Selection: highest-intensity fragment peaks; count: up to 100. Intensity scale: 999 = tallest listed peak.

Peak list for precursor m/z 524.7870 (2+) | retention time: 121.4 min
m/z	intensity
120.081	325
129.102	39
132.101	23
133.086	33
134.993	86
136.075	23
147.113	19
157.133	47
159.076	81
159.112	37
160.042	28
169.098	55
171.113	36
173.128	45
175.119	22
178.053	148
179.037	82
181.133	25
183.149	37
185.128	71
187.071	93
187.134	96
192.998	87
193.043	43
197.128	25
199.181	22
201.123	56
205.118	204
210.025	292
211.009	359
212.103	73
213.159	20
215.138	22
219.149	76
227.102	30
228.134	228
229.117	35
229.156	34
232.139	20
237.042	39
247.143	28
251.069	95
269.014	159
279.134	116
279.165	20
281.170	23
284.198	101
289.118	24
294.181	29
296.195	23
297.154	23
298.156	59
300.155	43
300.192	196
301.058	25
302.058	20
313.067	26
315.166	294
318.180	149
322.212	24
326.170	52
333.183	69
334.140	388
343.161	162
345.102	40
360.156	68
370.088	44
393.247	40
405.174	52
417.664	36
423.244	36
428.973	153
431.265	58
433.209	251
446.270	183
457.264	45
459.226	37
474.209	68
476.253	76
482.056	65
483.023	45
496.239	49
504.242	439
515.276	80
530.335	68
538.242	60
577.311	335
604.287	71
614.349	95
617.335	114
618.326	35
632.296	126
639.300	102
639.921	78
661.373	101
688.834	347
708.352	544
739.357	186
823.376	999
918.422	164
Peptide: DAFVAIVQSV 0.99
Matched intensity: 24%
Specificity: one end was not made by the enzyme
Peak identities: imm(F) = 120.081, a2+ = 159.076, b2+ = 187.071, y2+ = 205.118, int VAI = 284.198, y3-H2O+ = 315.166, int AFV = 318.180, b3+ = 334.140, int FVAI = 431.265, b4+ = 433.209, a5+ = 476.253, b5+ = 504.242, b6+ = 617.335

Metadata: Organism of origin: Homo sapiens. Conditions of this sample: material: synovial tissue biopsy; clinical group: rheumatoid arthritis, lymphoid pathotype; treatment: none (treatment-naive); extract: total proteome. The proteins had been digested by trypsin. The mass spectrometer used for acquisition was Q Exactive.